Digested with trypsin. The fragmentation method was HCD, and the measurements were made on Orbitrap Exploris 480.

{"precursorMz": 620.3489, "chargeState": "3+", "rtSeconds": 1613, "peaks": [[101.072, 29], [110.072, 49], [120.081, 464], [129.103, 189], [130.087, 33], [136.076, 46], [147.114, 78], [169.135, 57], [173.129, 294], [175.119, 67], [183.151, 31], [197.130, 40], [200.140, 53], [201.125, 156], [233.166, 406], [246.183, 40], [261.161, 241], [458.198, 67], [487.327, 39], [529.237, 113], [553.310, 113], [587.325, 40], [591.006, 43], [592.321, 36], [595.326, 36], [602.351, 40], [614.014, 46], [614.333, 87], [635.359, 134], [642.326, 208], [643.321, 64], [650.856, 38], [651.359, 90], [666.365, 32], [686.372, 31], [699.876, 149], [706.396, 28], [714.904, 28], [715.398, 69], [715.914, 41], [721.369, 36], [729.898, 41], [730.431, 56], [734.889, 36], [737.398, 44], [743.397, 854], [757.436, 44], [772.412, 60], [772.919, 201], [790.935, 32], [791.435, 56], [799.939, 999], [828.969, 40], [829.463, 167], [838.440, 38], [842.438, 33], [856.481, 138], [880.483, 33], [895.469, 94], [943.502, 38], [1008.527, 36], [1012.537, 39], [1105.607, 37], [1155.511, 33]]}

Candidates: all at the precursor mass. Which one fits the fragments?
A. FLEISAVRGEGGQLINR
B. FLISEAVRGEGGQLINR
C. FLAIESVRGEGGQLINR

Candidate B. Counting the matched b and y ions gives 7 for A, 9 for B and 6 for C.

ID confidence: very strong
Peak assignments: 799.939 y15++, 743.397 y14++, 120.081 immonium F, 233.166 a2, 173.129 internal IS-CO, 261.161 b2, 201.125 internal IS, 699.876 y13++, 856.481 y16++, 635.359 y12++, 175.119 y1, 791.435 y15-H2O++ M+1, 757.436 y7, 943.502 y9, 734.889 y14-NH3++, 790.935 y15-H2O++, 101.072 immonium Q
Apparently also in the isolation window: REGDALPVSAFSGREDGTFPLGTAAYEKR (5+), giving 529.237 b5, 595.326 y4, 642.326 b6, 666.365 y5, 737.398 y6, 895.469 y8, 1105.607 y10